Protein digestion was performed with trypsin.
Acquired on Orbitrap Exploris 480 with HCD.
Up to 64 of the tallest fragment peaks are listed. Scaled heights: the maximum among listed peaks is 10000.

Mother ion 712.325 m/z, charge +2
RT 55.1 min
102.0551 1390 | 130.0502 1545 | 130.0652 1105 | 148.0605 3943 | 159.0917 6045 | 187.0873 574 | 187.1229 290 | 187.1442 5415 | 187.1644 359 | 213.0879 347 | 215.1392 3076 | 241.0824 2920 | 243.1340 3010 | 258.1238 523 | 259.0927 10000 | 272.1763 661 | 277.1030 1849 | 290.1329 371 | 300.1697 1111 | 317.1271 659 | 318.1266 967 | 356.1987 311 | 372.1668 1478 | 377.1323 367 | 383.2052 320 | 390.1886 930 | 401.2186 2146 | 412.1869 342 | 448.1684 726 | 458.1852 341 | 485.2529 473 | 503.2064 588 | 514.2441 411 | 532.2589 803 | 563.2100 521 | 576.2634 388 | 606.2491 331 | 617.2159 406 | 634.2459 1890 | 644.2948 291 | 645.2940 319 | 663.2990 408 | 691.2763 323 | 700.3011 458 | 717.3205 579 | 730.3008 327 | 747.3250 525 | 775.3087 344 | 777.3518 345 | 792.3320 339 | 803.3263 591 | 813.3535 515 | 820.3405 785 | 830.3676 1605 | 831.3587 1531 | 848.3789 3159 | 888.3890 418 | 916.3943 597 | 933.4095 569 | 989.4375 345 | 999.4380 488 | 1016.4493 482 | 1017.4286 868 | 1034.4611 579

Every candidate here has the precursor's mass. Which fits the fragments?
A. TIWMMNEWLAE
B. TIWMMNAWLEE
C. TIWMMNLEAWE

B: TIWMMNAWLEE. Matches among the b and y ions: 6 for A, 10 for B and 6 for C.

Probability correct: 0.99
Identified fragments:
* 102.0551 = immonium E
* 130.0502 = y1-18
* 148.0605 = y1
* 159.0917 = immonium W
* 187.1442 = a2
* 215.1392 = b2
* 243.1340 = LE internal
* 258.1238 = AW internal
* 259.0927 = y2-18
* 272.1763 = IW-28 internal
* 277.1030 = y2
* 290.1329 = WM-28 internal
* 300.1697 = IW internal
* 317.1271 = MNA internal
* 318.1266 = WM internal
* 372.1668 = NAW internal
* 377.1323 = MMN internal
* 383.2052 = b3-18
* 390.1886 = y3
* 401.2186 = b3
* 448.1684 = MMNA internal
* 485.2529 = NAWL internal
* 503.2064 = MNAW internal
* 514.2441 = b4-18
* 532.2589 = b4
* 563.2100 = WMMN internal
* 576.2634 = y4
* 645.2940 = b5-18
* 663.2990 = b5
* 830.3676 = b7-18
* 831.3587 = b7-17
* 848.3789 = b7
* 1016.4493 = b8-18
* 1017.4286 = b8-17
* 1034.4611 = b8